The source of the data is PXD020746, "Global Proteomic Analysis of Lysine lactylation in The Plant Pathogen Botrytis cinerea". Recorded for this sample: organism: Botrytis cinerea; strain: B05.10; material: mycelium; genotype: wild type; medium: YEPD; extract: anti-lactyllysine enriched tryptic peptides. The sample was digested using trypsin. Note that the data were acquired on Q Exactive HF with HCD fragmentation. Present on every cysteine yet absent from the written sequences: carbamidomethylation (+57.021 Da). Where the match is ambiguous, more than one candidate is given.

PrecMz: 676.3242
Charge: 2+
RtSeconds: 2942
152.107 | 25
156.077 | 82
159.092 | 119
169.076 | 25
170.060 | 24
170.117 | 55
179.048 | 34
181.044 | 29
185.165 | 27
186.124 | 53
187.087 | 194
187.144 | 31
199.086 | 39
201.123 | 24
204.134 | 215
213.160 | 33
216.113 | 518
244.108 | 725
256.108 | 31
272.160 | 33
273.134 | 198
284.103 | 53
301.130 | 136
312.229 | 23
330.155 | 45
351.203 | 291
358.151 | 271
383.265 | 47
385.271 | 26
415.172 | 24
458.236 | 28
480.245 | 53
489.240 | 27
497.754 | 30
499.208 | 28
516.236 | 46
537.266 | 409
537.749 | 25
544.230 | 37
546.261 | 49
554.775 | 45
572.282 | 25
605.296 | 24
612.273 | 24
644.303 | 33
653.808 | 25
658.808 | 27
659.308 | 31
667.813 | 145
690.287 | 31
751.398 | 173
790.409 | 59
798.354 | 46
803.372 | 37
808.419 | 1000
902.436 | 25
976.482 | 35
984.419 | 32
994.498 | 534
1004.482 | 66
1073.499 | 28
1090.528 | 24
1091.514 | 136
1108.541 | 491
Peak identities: 204.134 [y2+]; 351.203 [y3+]; 480.245 [y4+]; 537.266 [y5+]; 751.398 [y6+]; 808.419 [y7+]; 994.498 [y8+]; 497.754 [y8++]; 1108.541 [y9+]; 554.775 [y9++]; 244.108 [b2+]; 358.151 [b3+]; 544.230 [b4+]; 186.124 [y2-H2O+]; 790.409 [y7-H2O+]; 976.482 [y8-H2O+]; 489.240 [y8-NH3++]; 1090.528 [y9-H2O+]; 1091.514 [y9-NH3+]; 546.261 [y9-NH3++]; 798.354 [b6-NH3+]; 984.419 [b8-NH3+]; 216.113 [a2+]; 330.155 [a3+]; 516.236 [a4+]; 667.813 [parent-NH3++]; 272.160 [int. GK(hib)]; 273.134 [int. WN-CO]; 301.130 [int. WN]; 572.282 [int. NWGK(hib)]; 159.092 [W immonium]
Peptide call: GWNWGK(hib)GEFGK, probability 90%
Chemical formula: C64H86N16O17; Theoretical neutral mass: 1350.6357 Da; Error: -1.4 ppm; Matched intensity: 83%; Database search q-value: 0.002; Order not fixed by the main ion series: G1-W2, G10-K11